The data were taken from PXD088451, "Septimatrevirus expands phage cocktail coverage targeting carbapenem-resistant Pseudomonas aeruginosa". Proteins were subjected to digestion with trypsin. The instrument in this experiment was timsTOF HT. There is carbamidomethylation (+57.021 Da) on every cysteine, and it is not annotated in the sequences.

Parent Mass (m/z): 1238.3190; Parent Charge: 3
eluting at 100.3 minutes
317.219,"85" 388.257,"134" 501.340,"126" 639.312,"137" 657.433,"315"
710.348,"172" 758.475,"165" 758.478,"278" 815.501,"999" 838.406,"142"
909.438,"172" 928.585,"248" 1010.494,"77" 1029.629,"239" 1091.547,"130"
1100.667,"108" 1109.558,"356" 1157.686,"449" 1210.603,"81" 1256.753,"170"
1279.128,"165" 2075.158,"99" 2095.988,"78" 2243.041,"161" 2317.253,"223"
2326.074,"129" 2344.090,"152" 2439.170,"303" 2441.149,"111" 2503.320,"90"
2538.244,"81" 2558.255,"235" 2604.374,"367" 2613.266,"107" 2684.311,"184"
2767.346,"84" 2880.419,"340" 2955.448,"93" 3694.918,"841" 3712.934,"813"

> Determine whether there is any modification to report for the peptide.
No, there is none to report.

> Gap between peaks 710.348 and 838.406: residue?
gap=128.058; residue=glutamine (Q); residue mass=128.059

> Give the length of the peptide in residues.
36 residues in total.

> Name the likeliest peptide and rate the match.
- NADPQLAQATVTWNQNTNQFTLVGATIGTGVLAVAK	confident

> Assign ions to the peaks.
y3+ (317.219), y4+ (388.257), y5+ (501.340), y7+ (657.433), y8+ (758.478), y9+ (815.501), y10+ (928.585), y11+ (1029.629), y12+ (1100.667), y13+ (1157.686), y14+ (1256.753), y21+ (2075.158), y23+ (2317.253), y24+ (2503.320), y25+ (2604.374), b6+ (639.312), b7+ (710.348), b8+ (838.406), b9+ (909.438), b10+ (1010.494), b11+ (1109.558), b12+ (1210.603), b19+ (2095.988), b20+ (2243.041), b21+ (2344.090), b24+ (2613.266), b25+ (2684.311), b28+ (2955.448), b11-H2O+ (1091.547), b21-H2O+ (2326.074), b22-H2O+ (2439.170), b23-H2O+ (2538.244), b26-H2O+ (2767.346), b27-H2O+ (2880.419), p+ (3712.934)